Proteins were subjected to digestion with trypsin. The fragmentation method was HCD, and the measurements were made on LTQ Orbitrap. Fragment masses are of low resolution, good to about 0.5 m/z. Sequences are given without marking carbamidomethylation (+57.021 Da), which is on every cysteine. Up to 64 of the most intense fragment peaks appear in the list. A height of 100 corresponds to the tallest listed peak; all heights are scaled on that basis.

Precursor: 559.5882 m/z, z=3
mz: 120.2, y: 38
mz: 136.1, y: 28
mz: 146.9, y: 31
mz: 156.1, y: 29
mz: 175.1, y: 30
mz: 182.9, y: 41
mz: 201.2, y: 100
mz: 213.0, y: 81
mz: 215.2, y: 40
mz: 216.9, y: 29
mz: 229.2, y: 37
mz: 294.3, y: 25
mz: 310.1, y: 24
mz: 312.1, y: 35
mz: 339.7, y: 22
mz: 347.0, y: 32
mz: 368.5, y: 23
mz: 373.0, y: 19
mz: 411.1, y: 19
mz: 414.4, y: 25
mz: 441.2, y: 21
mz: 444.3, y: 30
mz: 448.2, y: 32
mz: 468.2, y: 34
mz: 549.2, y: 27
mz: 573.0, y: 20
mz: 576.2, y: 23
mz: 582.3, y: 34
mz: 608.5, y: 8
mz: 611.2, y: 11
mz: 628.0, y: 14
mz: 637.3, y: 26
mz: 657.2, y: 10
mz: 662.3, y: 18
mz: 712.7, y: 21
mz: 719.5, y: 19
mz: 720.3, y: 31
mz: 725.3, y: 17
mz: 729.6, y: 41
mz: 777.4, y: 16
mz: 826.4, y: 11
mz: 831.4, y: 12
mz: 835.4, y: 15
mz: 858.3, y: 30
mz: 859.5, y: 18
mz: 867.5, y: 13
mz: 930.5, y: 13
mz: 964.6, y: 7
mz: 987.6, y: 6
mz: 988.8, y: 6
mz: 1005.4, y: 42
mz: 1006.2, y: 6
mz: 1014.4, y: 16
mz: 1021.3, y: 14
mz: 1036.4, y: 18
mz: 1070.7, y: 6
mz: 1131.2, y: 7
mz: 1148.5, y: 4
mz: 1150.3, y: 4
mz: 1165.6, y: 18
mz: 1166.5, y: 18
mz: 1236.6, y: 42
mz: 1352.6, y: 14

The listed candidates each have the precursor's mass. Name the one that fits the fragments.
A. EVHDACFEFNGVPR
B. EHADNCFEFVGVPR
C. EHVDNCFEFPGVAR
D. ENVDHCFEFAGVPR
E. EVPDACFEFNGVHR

Candidate E, EVPDACFEFNGVHR. b and y ions matched in the spectrum: 6 for A, 3 for B, 2 for C, 1 for D and 13 for E.

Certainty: near certain, 99%
Peak annotations: 120.2: F immonium; 175.1: y1; 201.2: a2; 229.2: b2; 312.1: y2; 411.1: y3; 441.2: b4; 468.2: y4; 582.3: y5; 725.3: y12(2+); 729.6: y6; 858.3: y7; 987.6: y8-H2O; 1005.4: y8; 1006.2: y8 iso1; 1148.5: y9-NH3; 1165.6: y9; 1236.6: y10